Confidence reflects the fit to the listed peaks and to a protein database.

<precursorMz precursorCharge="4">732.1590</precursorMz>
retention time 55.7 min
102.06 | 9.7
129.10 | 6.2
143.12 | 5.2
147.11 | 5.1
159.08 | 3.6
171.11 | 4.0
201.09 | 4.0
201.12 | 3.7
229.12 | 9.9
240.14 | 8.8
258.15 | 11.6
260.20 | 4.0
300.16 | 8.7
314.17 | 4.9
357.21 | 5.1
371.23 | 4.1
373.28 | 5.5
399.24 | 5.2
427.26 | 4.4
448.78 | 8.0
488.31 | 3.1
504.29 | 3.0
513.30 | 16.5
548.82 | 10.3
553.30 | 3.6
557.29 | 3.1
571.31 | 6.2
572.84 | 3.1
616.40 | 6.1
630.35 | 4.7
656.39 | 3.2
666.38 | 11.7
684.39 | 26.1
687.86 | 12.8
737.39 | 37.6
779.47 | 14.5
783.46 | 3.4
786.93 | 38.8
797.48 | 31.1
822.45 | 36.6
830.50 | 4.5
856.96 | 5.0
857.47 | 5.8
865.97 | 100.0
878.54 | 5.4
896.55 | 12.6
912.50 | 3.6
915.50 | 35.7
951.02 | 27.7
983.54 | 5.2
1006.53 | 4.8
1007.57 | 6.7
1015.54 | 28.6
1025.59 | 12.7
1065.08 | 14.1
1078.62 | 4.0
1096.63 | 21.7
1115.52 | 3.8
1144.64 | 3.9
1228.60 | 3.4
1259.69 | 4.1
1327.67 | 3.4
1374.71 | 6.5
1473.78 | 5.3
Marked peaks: {"865.97": "y16²⁺", "786.93": "y14²⁺", "737.39": "y13²⁺", "822.45": "y15²⁺", "915.50": "y17²⁺", "797.48": "b7", "1015.54": "y19²⁺", "951.02": "y18²⁺", "684.39": "b6", "1096.63": "b10", "513.30": "b9²⁺", "779.47": "b7-H2O", "1065.08": "y20²⁺", "687.86": "y12²⁺", "1025.59": "b9", "896.55": "b8", "666.38": "b6-H2O", "258.15": "b2", "548.82": "b10²⁺", "229.12": "int(VE)", "102.06": "a1", "240.14": "b2-H2O", "300.16": "int(VEA)", "448.78": "b8²⁺", "1374.71": "y12", "571.31": "b5", "129.10": "y1-H2O", "616.40": "y5", "857.47": "y16-H2O²⁺ isotope", "373.28": "y3", "878.54": "b8-H2O", "1473.78": "y13", "143.12": "int(AV-CO)", "399.24": "b7²⁺", "147.11": "y1", "357.21": "y6-H2O²⁺", "856.96": "y16-H2O²⁺", "314.17": "int(LAE)", "1006.53": "y19-H2O²⁺", "630.35": "y11²⁺", "830.50": "y7", "427.26": "int(LAEI)", "371.23": "b3", "1259.69": "y11", "1078.62": "b10-H2O", "260.20": "y2", "201.09": "int(AE)", "171.11": "int(AV)", "201.12": "int(VE-CO)", "159.08": "int(SA)", "553.30": "b5-H2O", "572.84": "y10²⁺", "488.31": "y4", "504.29": "b9-H2O²⁺"}
Hits: {"EKLAEIIVEAVSAVVDDEGKVDKDLIK": "99%"}
Molecular formula: C129H221N31O45
Calculated mass: 2924.5958 Da
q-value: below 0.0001
Stretches of unproven order: E1-K2, A4-E5, E18-K20, V21-D22

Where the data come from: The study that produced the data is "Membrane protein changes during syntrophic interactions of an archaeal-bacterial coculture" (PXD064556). Species listed for the study: Nitratidesulfovibrio vulgaris str. Hildenborough and Methanococcus maripaludis S2. Recorded for this sample: treatment: monoculture; material: whole cells; medium: CCMA medium, anaerobic, 37 °C; time: stationary phase. Digestion: trypsin. The instrument in this experiment was Orbitrap Exploris 480; ions were fragmented by HCD.